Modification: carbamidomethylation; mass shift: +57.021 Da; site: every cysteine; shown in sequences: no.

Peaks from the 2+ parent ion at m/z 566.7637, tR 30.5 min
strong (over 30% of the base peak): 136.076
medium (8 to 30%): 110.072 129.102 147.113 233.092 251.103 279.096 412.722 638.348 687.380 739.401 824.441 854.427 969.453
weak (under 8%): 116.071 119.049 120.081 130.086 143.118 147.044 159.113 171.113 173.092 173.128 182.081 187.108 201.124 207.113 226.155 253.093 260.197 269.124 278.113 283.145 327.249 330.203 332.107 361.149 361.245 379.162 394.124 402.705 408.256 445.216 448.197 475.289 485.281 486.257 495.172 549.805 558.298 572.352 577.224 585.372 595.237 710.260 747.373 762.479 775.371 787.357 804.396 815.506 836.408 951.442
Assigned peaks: 147.113 is y(1) | 260.197 is y(2) | 361.245 is y(3) | 475.289 is y(4) | 638.348 is y(5) | 739.401 is y(6) | 854.427 is y(7) | 969.453 is y(8) | 279.096 is b(2) | 394.124 is b(3) | 495.172 is b(4) | 129.102 is y(1)-H2O | 130.086 is y(1)-NH3 | 836.408 is y(7)-H2O | 951.442 is y(8)-H2O | 251.103 is a(2) | 278.113 is internal YN | 332.107 is internal DDT | 361.149 is internal TYN-H2O | 379.162 is internal TYN | 136.076 is immonium Y
Possible identities: {"YDDTYNTLK": "secure"}
Modified residues: none
Theoretical neutral mass: 1131.5084 Da
Mass error: +3.9 ppm
Bond coverage: 8 of 8
Species: Homo sapiens
Measured neutral mass: 1131.513 Da
Order not fixed by the main ion series: none

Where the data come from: Sample from Homo sapiens. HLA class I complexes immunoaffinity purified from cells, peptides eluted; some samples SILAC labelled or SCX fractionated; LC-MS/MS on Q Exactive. Sample conditions: strain: SUP-B15; material: cells; extract: HLA class I bound peptides (immunoprecipitation); method: Q Exactive. MS/MS fragmentation: HCD.